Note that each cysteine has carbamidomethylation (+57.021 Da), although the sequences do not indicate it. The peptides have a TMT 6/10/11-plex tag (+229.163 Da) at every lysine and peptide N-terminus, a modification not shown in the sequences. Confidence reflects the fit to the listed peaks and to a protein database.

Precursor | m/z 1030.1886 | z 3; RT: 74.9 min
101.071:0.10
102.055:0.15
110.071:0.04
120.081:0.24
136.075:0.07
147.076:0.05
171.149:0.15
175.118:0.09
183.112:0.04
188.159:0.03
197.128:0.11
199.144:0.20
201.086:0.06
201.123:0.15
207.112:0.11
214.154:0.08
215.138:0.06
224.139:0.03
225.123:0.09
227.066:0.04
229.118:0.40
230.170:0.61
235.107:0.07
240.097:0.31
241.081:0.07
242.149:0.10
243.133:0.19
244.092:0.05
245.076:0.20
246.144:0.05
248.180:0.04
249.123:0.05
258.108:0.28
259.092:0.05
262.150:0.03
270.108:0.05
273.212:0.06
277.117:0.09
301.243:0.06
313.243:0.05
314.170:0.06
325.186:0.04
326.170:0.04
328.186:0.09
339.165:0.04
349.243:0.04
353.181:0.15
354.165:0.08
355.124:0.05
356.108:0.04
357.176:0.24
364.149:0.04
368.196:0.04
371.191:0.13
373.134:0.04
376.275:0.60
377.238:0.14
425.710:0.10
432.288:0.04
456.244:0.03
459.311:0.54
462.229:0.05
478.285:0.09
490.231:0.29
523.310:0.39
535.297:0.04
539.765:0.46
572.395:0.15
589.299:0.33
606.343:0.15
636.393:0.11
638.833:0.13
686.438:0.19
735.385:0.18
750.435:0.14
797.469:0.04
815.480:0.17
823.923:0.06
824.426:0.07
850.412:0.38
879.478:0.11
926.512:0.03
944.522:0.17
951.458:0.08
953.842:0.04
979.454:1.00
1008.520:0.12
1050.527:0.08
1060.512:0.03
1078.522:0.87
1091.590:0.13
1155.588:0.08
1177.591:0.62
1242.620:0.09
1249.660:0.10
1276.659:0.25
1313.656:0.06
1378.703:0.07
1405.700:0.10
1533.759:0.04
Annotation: {"y1 +K": 376.275, "y2 +M[Oxidation]": 523.310, "y3 +I": 636.393, "y4 +N": 750.435, "y5 +E": 879.478, "y6 +E": 1008.520, "y7 +F": 1155.588, "y8 +S": 1242.620, "y9 +A": 1313.656, "b1 +F": 377.238, "b2 +T": 478.285, "b3 +Q": 606.343, "b4 +E": 735.385, "b5 +D": 850.412, "b6 +E": 979.454, "b7 +V": 1078.522, "b8 +V": 1177.591, "b9 +V": 1276.659, "b10 +E": 1405.700, "b11 +Q": 1533.759, "y2-CH4SO": 459.311, "y3-CH4SO": 572.395, "y4-CH4SO": 686.438, "y5-CH4SO": 815.480, "y6-CH4SO": 944.522, "y7-CH4SO": 1091.590, "y9-CH4SO": 1249.660, "y10-CH4SO": 1378.703, "b7-H2O": 1060.512, "a1": 349.243, "a6": 951.458, "a7": 1050.527, "internal-LEA": 314.170, "internal-EVV": 328.186, "internal-VEQ-H2O": 339.165, "internal-EQL-H2O": 353.181, "internal-QED-H2O": 355.124, "internal-VEQ": 357.176, "internal-SFE": 364.149, "internal-EQL": 371.191, "internal-QED": 373.134, "internal-VVEQ": 456.244, "imm Q": 101.071, "imm E": 102.055, "imm F": 120.081, "intact tag": 230.170}
Likeliest peptide: FTQEDEVVVEQLEASFEENIM[Oxidation]K - 90%
Formula: C130[13C]8H216N28[15N]2O47S
Precursor mass error: +2.5 ppm
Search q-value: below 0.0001
Species: Mus musculus
Neutral mass: 3087.544 Da

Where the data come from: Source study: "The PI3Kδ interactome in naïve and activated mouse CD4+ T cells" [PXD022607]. Sample organism: Mus musculus. Sample details: material: CD4+ T cell blasts; extract: streptavidin affinity purification; mixed: p110δ-AviTag vs control pull-down, unstimulated vs TCR-stimulated. Digest: trypsin. Note that the data were acquired on Q Exactive Plus with HCD fragmentation.